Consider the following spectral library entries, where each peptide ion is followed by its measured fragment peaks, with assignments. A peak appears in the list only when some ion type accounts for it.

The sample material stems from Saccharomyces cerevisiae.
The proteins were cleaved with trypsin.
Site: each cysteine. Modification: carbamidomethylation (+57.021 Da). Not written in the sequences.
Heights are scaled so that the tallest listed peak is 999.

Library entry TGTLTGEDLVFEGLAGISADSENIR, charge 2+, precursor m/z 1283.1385
[175.119,135] y1 | [242.113,134] b3-18 | [260.123,149] b3 |
[355.199,110] b4-18 | [402.244,208] y3 | [403.147,257] TGED internal |
[456.247,199] b5-18 | [618.321,908] y5 | [775.348,152] b8 |
[870.419,166] b9-18 | [888.419,164] b9 | [891.417,669] y8 |
[1061.525,799] y10 | [1132.553,616] y11 | [1134.576,172] b11 |
[1245.625,211] y12 | [1302.659,870] y13 | [1303.667,999] y13 isotope |
[1431.712,393] y14 | [1432.707,640] y14 isotope | [1561.773,253] b16 |
[1578.769,892] y15 | [1677.861,359] y16
Chance of being right: 99%

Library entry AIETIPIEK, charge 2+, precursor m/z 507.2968
[129.102,283] y1-18 | [130.086,112] y1-17 | [147.113,154] y1 |
[157.133,999] a2 | [185.128,236] b2 | [258.144,77] y2-18 |
[276.155,129] y2 | [340.187,149] PIE internal | [486.292,985] y4 |
[599.373,85] y5 | [700.423,115] y6 | [811.456,121] y7-18 |
[829.466,404] y7
Chance of being right: 99%